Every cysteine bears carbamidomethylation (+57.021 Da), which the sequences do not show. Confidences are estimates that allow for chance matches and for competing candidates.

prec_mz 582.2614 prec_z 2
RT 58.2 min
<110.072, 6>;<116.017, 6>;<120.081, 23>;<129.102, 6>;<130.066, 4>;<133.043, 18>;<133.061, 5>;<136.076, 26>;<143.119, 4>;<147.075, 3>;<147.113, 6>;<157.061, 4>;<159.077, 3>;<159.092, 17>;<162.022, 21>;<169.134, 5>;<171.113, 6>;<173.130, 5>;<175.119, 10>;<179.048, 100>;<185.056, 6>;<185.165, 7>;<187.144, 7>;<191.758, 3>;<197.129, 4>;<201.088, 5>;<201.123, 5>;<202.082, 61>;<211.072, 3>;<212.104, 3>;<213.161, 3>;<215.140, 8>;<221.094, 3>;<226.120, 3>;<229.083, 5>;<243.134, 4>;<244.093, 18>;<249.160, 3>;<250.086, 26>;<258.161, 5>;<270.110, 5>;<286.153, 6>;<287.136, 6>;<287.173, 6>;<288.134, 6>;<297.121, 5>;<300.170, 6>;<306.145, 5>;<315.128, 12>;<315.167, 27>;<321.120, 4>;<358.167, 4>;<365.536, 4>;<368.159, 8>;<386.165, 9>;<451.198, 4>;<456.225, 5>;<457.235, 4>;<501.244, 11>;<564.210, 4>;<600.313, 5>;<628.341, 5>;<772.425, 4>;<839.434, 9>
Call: SNIWVAGDAAC
Posterior probability: 99%
Modified residues: only the fixed ones | Chemical formula: C49H74N14O17S | Calculated monoisotopic mass: 1162.5077 Da | Error: +0.5 ppm | Matched intensity: 55% | Source protein: Apoptosis-inducing factor 1, mitochondrial (AIFM1, O95831) | Residues: 431-441 | Order not shown by the fragments: S1-N2, A6-D8
Fragment ions: 133.043 [immonium C(cam)], 143.119 [internal VA-CO], 159.092 [immonium W], 171.113 [internal VA], 179.048 [y_1], 185.056 [b_2-NH3], 202.082 [b_2], 244.093 [internal AGD], 250.086 [y_2], 258.161 [internal WV-CO], 286.153 [internal WV], 287.173 [a_3], 300.170 [internal IW], 315.128 [internal AGDA], 315.167 [b_3], 321.120 [y_3], 501.244 [b_4], 564.210 [y_6], 600.313 [b_5]

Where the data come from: Sample: Homo sapiens. Sample conditions: material: laser-microdissected kidney biopsy tissue (FFPE); clinical group: idiopathic nephrotic syndrome. Enzyme used for proteolysis: trypsin. The peptide ions were fragmented by HCD; the mass spectrometer was Orbitrap Exploris 480.